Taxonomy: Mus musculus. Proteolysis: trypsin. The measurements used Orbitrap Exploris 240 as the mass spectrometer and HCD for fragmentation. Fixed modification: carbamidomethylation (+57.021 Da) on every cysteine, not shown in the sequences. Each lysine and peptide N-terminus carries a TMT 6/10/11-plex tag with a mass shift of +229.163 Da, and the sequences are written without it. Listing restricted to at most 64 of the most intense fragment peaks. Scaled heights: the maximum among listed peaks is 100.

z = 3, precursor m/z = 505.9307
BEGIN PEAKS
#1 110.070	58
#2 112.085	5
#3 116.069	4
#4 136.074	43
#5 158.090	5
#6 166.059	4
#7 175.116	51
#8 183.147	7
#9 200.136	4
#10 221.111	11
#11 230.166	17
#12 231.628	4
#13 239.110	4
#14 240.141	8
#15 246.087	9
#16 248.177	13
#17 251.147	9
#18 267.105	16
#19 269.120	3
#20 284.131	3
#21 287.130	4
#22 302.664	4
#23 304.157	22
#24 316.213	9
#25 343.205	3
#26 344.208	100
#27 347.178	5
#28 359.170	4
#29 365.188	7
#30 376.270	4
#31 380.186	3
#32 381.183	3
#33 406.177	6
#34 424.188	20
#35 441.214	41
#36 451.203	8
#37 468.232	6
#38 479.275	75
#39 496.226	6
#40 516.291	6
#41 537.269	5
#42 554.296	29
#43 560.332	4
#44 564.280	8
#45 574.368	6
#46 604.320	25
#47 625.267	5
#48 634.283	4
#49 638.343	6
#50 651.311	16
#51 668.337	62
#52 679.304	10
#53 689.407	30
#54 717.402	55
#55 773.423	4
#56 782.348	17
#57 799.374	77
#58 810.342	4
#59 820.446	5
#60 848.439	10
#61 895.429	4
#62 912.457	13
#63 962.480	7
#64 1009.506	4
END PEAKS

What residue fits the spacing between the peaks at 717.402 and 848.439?
The step is 131.037; methionine (M) has residue mass 131.040 and matches it.

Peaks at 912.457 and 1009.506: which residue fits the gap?
The two peaks differ by 97.049; this matches proline (P), residue mass 97.053.

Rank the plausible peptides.
NYPIMNLHER
How sure: secure

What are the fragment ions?
y1 +R 175.116 | y2 +E 304.157 | y3 +H 441.214 | y3++ 221.111 | y4 +L 554.296 | y5 +N 668.337 | y6 +M 799.374 | y7 +I 912.457 | y8 +P 1009.506 | b1 +N 344.208 | b3 +YP 604.320 | b4 +I 717.402 | b5 +M 848.439 | b6 +N 962.480 | y1-NH3 158.090 | y2-NH3 287.130 | y3-NH3 424.188 | y4-NH3 537.269 | y5-NH3 651.311 | y6-NH3 782.348 | y7-NH3 895.429 | a1 316.213 | a2 479.275 | a4 689.407 | a5 820.446 | internal HE-CO 239.110 | internal MN 246.087 | internal LH 251.147 | internal HE 267.105 | internal IMN 359.170 | internal NLH 365.188 | internal LHE 380.186 | internal MNLH 496.226 | H immonium 110.070 | R-NH3 immonium 112.085 | Y immonium 136.074 | whole tag 230.166

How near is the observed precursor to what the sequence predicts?
Taking 505.9362 as the calculated m/z, the error equals -10.8 ppm.